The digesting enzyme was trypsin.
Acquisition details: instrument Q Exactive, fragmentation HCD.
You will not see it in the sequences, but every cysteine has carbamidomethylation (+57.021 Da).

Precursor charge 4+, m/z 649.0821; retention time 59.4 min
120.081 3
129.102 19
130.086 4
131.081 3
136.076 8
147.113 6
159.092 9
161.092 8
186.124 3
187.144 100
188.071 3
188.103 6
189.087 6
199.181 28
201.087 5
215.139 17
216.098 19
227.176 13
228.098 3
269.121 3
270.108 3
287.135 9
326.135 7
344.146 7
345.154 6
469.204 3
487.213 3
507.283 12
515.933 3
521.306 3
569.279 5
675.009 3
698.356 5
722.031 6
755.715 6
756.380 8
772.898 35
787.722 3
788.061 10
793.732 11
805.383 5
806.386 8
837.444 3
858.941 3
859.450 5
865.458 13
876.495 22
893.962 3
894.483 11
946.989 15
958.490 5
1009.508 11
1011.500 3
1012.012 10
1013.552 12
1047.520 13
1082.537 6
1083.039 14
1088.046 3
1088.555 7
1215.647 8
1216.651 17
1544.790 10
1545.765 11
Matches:
1. TINTAAEYGKPGDYVHGANIAGFVK [firm, 99%]
Calculated mass: 2592.2973 Da | Intensity explained: 59% | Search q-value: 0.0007 | Neutral mass: 2592.299 Da | Stretches of unproven order: T1-I2, G9-K10, P11-V15, G17-I20, A21-V24
Labelled peaks: 120.081 (imm. F); 129.102 (y_1-H2O); 130.086 (y_1-NH3); 136.076 (imm. Y); 147.113 (y_1); 186.124 (int(GK)); 187.144 (a_2); 188.103 (int(NT-CO)); 201.087 (int(AE)); 215.139 (b_2); 216.098 (int(NT)); 270.108 (int(PGD)); 287.135 (int(NTA)); 507.283 (y_10^2); 521.306 (y_5); 698.356 (y_20^3); 722.031 (y_21^3); 755.715 (y_22^3); 772.898 (y_15^2); 793.732 (y_23^3); 865.458 (y_17^2); 876.495 (y_9); 946.989 (y_18^2); 1011.500 (y_19^2); 1013.552 (y_10); 1082.537 (y_21^2); 1083.039 (y_21^2 13C); 1544.790 (y_15)